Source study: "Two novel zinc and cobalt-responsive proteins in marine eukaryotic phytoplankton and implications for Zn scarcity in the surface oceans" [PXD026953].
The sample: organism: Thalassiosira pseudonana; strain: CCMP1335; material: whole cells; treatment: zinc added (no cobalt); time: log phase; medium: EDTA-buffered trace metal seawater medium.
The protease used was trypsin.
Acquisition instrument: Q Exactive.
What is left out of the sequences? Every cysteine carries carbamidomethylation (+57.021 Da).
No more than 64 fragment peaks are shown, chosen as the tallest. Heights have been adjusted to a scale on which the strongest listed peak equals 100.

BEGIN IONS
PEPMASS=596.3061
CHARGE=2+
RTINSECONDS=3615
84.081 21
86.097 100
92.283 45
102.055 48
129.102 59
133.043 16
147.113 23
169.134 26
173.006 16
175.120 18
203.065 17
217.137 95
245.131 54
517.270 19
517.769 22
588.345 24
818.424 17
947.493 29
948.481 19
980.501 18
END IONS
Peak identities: 84.08 immonium K-NH3, 86.10 immonium L/I, 102.06 immonium E, 175.12 y(1), 217.14 a(2), 245.13 b(2), 588.35 y(5), 818.42 y(7), 947.49 y(8)
Candidates:
  LMETEGLKDR (highly likely)
Molecular formula: C49H86N14O18S
Theoretical neutral mass: 1190.5965 Da
Bonds covered: 4 of 9
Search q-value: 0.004
Stretches of unproven order: L1-M2, T4-E5, G6-D9